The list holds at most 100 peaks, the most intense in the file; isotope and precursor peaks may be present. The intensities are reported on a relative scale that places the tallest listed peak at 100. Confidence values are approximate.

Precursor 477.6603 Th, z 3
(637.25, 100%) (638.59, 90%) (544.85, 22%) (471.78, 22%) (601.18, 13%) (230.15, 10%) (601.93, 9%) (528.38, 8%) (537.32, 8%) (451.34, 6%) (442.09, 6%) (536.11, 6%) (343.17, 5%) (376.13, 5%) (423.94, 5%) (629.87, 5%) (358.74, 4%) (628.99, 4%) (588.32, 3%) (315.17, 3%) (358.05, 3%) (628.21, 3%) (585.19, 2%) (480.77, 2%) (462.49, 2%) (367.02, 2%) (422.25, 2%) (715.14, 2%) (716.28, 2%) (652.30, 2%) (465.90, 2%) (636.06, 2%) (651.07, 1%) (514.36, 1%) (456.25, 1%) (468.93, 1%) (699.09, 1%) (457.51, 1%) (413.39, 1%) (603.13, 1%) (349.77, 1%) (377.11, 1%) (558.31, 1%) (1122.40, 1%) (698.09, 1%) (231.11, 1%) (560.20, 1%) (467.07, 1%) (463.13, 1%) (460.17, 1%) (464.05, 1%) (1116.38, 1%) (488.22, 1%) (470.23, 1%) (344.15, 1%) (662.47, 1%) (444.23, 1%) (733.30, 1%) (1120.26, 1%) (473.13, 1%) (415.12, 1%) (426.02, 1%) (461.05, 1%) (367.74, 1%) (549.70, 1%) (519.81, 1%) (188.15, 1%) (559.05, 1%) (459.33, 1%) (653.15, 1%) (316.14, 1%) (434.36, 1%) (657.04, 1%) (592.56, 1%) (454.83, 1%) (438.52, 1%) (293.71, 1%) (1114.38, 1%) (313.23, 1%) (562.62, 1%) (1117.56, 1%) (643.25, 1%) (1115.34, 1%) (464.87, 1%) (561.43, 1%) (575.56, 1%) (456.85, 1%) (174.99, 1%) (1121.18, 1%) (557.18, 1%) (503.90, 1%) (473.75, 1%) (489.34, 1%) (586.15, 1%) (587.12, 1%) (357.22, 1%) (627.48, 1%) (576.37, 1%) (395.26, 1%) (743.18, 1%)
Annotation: y5 2+ at 544.85 | b6 2+ at 528.38 | y1 at 376.13 | y3 2+ at 423.94 | y1-H2O at 358.05 | b4 at 585.19 | y4 2+ at 480.77 | y1 isotope at 377.11 | b4 isotope at 586.15
Best candidate: (+229.16)-GGQLK(+229.16)IK(+229.16)
Match probability: 0.65
Next best: (+229.16)-QLGVAK(+229.16)K(+229.16) (prob. 0.15)

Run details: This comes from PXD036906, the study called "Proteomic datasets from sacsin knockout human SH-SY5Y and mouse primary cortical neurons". Derived from Mus musculus. Cleaved with trypsin. Fragmentation type: CID. The fragment scans are low resolution (about ±0.5 m/z).